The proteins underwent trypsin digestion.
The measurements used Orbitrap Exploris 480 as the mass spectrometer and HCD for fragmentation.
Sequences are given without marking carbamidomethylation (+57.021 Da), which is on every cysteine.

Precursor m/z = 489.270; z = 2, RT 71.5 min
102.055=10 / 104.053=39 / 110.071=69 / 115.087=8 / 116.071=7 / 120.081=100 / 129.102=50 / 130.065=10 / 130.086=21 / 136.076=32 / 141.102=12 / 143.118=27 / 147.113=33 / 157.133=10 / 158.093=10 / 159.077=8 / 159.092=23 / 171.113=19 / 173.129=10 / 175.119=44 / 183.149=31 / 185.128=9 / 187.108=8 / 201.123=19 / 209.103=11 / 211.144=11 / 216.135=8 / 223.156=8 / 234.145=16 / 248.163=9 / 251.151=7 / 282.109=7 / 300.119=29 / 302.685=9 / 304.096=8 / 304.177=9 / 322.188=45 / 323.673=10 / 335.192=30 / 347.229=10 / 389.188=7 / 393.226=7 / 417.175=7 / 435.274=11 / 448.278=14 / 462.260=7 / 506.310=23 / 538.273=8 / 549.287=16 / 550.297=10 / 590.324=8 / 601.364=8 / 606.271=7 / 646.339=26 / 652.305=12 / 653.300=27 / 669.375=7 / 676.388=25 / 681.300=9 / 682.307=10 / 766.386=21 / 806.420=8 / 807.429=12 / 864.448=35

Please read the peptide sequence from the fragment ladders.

Converting the precursor at m/z 489.270 (2+) to neutral mass gives 976.525 Da.

y series, read from the C-terminus, starting from water plus a proton (19.018):
y1 147.113: +128.095 = K
y2 248.163: +101.050 = T
y3 335.192: +87.029 = S
y4 448.278: +113.086 = L/I
y6 676.388: +228.110 = a gap that may be D + L/I, or E + V, or M + P (this step gives no order)
y7 807.429: +131.041 = M
y8 864.448: +57.019 = G
From: last y ion; to: whole peptide (MH+); difference: 113.08 = L/I

Result: LGM[228.110]LSTK, incomplete where a mass is shown. Any L could be I.

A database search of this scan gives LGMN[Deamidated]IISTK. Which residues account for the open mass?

Gap 228.110 -> N[Deamidated]I (228.111)
Peptide mass: 976.526 Da (calculated).

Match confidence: very strong
Assigned peaks: 104.053 immonium M; 129.102 y1-H2O; 130.086 y1-NH3; 143.118 a2; 147.113 y1; 171.113 b2; 248.163 y2; 304.096 int(GMN[Deamidated]); 335.192 y3; 448.278 y4; 676.388 y6; 807.429 y7; 864.448 y8